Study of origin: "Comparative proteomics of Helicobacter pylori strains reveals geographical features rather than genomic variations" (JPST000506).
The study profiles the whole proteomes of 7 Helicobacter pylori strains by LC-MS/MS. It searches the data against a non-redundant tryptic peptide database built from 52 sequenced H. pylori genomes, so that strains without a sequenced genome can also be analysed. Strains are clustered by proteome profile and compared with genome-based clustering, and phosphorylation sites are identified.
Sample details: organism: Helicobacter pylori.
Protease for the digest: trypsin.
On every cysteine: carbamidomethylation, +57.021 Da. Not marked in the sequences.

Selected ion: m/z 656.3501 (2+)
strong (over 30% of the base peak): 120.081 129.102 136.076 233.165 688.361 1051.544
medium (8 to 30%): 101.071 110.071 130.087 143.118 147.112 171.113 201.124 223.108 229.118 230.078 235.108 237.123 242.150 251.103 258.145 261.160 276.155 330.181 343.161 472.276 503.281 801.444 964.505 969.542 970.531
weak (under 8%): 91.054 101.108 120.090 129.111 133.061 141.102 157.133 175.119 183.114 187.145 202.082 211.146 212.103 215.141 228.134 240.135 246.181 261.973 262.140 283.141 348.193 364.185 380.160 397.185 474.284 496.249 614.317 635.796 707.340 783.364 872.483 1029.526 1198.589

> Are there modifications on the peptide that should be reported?
No.

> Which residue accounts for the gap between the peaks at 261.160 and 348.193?
The two peaks differ by 87.033; this matches serine (S), residue mass 87.032.

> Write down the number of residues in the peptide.
12 residues in total.

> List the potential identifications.
IFSYLGQGGIEK (99%)

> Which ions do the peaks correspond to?
101.071 → immonium Q
101.108 → immonium K
120.081 → immonium F
129.102 → y1-H2O
130.087 → y1-NH3
136.076 → immonium Y
143.118 → int. LG-CO
147.112 → y1
171.113 → int. LG
223.108 → int. SY-CO
228.134 → int. GGI
233.165 → a2
235.108 → int. FS
251.103 → int. SY
258.145 → y2-H2O
261.160 → b2
276.155 → y2
330.181 → b3-H2O
348.193 → b3
364.185 → int. SYL
503.281 → y5
614.317 → y6-NH3
688.361 → y7
801.444 → y8
964.505 → y9
1051.544 → y10

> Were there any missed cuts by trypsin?
No missed cleavages.

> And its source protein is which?
Toxin (F7218_05675, A0A7K1P1H8, Helicobacter pylori), residues 2130 to 2141 (shared; other genes: 16).

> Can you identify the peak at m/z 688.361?
At m/z 688.361: y7, corresponding to the last 7 residues (GQGGIEK), charge 1+.